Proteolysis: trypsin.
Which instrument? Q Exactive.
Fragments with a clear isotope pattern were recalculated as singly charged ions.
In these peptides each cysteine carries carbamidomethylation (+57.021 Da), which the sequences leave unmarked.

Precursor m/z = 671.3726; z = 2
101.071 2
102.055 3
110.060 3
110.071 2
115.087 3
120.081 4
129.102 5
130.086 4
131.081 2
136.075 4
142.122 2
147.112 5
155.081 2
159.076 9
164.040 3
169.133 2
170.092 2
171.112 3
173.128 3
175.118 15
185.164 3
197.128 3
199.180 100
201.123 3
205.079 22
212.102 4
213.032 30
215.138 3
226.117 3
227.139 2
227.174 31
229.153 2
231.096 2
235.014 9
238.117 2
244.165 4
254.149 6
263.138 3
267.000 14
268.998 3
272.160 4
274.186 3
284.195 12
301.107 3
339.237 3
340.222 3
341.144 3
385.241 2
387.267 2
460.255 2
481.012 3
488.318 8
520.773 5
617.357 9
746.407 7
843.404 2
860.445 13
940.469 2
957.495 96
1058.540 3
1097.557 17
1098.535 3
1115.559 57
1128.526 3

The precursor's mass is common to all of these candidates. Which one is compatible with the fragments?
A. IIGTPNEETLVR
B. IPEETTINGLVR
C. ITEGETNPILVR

Candidate A.

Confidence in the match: confident
Ions assigned: 175.118 is y1 | 274.186 is y2 | 387.267 is y3 | 488.318 is y4 | 617.357 is y5 | 746.407 is y6 | 860.445 is y7 | 957.495 is y8 | 1058.540 is y9 | 1115.559 is y10 | 227.174 is b2 | 284.195 is b3 | 385.241 is b4 | 843.404 is y7-NH3 | 940.469 is y8-NH3 | 520.773 is y9-H2O(2+) | 1097.557 is y10-H2O | 1098.535 is y10-NH3 | 199.180 is a2 | 131.081 is internal GT-CO | 159.076 is internal GT | 171.112 is internal IG | 197.128 is internal TL-H2O | 212.102 is internal PN | 215.138 is internal TL | 231.096 is internal ET | 254.149 is internal IGT-H2O | 272.160 is internal IGT | 341.144 is internal PNE | 102.055 is imm. E